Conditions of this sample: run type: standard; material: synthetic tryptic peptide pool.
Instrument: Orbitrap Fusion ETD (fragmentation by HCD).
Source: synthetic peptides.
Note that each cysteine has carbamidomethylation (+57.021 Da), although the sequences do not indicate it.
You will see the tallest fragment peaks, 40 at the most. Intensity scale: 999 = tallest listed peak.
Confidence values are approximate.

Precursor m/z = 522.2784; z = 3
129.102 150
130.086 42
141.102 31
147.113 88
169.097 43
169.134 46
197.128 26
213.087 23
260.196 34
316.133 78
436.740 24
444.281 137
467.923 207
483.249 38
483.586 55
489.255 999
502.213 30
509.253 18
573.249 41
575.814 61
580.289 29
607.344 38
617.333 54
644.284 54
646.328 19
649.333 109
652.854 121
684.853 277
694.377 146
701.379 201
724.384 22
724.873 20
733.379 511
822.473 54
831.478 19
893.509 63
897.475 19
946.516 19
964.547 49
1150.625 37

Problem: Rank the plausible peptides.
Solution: VPAM(ox)WAAKSYPSLK - firm, 99%

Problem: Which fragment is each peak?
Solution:
147.113 → y1
260.196 → y2
444.281 → y4
607.344 → y5
694.377 → y6
822.473 → y7
893.509 → y8
964.547 → y9
1150.625 → y10
575.814 → y10(2+)
649.333 → y11(2+)
684.853 → y12(2+)
733.379 → y13(2+)
489.255 → y13(3+)
197.128 → b2
129.102 → y1-H2O
130.086 → y1-NH3
617.333 → y11-CH4SO(2+)
652.854 → y12-CH4SO(2+)
701.379 → y13-CH4SO(2+)
169.134 → a2
141.102 → int PA-CO
169.097 → int PA
316.133 → int PAM(ox)
502.213 → int PAM(ox)W
573.249 → int PAM(ox)WA
644.284 → int PAM(ox)WAA